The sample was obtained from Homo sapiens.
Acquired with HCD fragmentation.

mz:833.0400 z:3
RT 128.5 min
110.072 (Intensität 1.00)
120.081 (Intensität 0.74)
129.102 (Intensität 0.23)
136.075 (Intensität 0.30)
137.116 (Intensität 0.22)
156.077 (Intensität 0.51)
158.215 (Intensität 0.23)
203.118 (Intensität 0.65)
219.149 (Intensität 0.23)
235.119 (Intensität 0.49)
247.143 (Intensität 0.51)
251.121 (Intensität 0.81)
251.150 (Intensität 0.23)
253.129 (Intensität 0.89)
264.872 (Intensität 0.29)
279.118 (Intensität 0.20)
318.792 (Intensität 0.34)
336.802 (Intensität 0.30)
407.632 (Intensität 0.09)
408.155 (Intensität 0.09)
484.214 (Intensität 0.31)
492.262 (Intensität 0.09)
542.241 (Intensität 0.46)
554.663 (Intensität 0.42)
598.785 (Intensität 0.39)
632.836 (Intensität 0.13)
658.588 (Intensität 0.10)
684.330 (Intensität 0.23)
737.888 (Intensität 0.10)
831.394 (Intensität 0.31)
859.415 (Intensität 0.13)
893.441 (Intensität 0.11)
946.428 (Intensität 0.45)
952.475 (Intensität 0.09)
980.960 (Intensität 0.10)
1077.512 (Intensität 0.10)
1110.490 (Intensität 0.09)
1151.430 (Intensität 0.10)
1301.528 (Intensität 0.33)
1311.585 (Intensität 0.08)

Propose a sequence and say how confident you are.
{"FMEENEGHIVDIHDFSLGSSPH": "99%"}

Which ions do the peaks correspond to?
immonium H: 110.07
immonium F: 120.08
y1: 156.08
y2-18: 235.12
a2: 251.12
internal-HI: 251.15
y2: 253.13
b2: 279.12
b3: 408.16
y5: 484.21
y10(2+): 542.24
y11(2+): 598.79
y7: 684.33
y8: 831.39
y16(2+): 859.42
y9: 946.43
y18(2+): 980.96
b11: 1301.53
y12: 1311.59

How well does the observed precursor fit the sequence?
Theoretical m/z 833.0411; mass error -1.4 ppm.

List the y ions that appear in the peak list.
y1, y2, y5, y7, y8, y9, y10, y11, y12, y16 and y18.

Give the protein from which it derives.
CD109 antigen (CD109, Q6YHK3), residues 664 to 685.

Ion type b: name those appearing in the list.
b2, b3 and b11.